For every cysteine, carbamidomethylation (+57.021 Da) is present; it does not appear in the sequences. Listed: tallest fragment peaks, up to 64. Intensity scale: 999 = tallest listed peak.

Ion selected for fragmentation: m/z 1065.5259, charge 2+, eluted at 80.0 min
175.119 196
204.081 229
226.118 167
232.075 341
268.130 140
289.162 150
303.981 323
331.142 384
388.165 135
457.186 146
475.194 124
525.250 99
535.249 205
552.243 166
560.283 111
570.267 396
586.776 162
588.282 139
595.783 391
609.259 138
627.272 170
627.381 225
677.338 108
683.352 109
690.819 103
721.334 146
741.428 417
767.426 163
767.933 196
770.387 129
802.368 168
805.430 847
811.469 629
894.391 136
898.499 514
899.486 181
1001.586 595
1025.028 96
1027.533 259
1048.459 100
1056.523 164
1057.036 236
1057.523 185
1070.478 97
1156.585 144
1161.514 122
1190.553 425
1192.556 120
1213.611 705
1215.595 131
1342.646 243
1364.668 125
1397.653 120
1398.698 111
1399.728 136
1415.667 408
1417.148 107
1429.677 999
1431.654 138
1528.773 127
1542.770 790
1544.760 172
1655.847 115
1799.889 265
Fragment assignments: y1 (175.119), y5 (627.381), y7 (811.469), y8 (898.499), y9 (1027.533), y10 (1156.585), y11 (1213.611), y12 (1342.646), y13 (1429.677), y14 (1542.770), y15 (1655.847), y17 (1799.889), b2 (232.075), b3 (331.142), b4 (388.165), b5 (475.194), b6 (588.282), b5-H2O (457.186), b6-H2O (570.267), b7-H2O (683.352), b8-H2O (770.387), a2 (204.081), a6 (560.283), precursor-H2O^2 (1056.523)
Leading candidate: CAVGSILSEGEESPSPELIR, secure, 99%
Chemical formula: C89H148N24O34S
Theoretical neutral mass: 2129.0310 Da
Precursor error: +2.9 ppm
Bond coverage: 14 of 19
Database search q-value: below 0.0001
Source protein: Testis expressed 264 (TEX264, Q32L30)
Organism: Bos taurus
Order not shown by the fragments: C1-A2, P14-S15, P16-I19

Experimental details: The biological material was derived from Bos taurus. The sample: material: testes parenchyma. Digestion was done with trypsin. Tandem mass spectra were obtained on Q Exactive by means of HCD fragmentation.